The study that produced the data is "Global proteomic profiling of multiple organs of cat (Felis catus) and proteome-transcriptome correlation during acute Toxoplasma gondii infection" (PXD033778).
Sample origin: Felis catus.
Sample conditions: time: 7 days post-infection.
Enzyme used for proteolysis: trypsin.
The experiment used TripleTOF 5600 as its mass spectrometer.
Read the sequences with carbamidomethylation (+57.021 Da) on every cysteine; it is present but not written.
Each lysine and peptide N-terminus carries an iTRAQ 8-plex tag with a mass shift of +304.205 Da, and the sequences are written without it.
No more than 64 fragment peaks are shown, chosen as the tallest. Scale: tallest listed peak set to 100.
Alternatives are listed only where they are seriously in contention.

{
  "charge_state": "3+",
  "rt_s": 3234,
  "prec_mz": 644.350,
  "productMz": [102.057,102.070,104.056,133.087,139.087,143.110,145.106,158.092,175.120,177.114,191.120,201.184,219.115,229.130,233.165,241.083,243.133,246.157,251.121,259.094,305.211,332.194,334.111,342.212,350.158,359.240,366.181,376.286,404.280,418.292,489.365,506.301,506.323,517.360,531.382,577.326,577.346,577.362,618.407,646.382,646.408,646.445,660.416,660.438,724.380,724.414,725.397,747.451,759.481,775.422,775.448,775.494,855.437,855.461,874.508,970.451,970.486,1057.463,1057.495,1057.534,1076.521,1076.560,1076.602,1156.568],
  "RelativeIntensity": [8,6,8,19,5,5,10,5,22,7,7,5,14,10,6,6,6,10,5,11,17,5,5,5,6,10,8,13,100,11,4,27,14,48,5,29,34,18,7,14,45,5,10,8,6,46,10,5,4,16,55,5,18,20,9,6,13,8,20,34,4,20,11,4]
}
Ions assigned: [(175.12, "y1 +R"), (246.16, "y2 +A"), (359.24, "y3 +I"), (506.30, "y4 +F"), (577.35, "y5 +A"), (724.41, "y6 +F"), (855.46, "y7 +M"), (970.49, "y8 +D"), (1057.50, "y9 +S"), (1156.57, "y10 +V"), (404.28, "b1 +V"), (517.36, "b2 +I"), (646.41, "b3 +E"), (775.45, "b4 +E"), (874.51, "b5 +V"), (1076.56, "b7 +SD"), (158.09, "y1-NH3"), (229.13, "y2-NH3"), (342.21, "y3-NH3"), (376.29, "a1"), (489.37, "a2"), (618.41, "a3"), (747.45, "a4"), (219.12, "int FA"), (241.08, "int EE-H2O"), (243.13, "int IE"), (259.09, "int EE"), (332.19, "int AFI"), (366.18, "int FAF"), (104.06, "M immonium"), (305.21, "whole tag")]
Peptide candidates:
  VIEEVSDMFAFIAR, probability 0.90
Calculated monoisotopic mass: 1930.0177 Da | Share of listed intensity explained: 65% | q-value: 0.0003 | Protein: Prolyl endopeptidase (PREP, A0ABI7VX42) | Protein positions: 710-723 | Precursor neutral mass: 1930.028 Da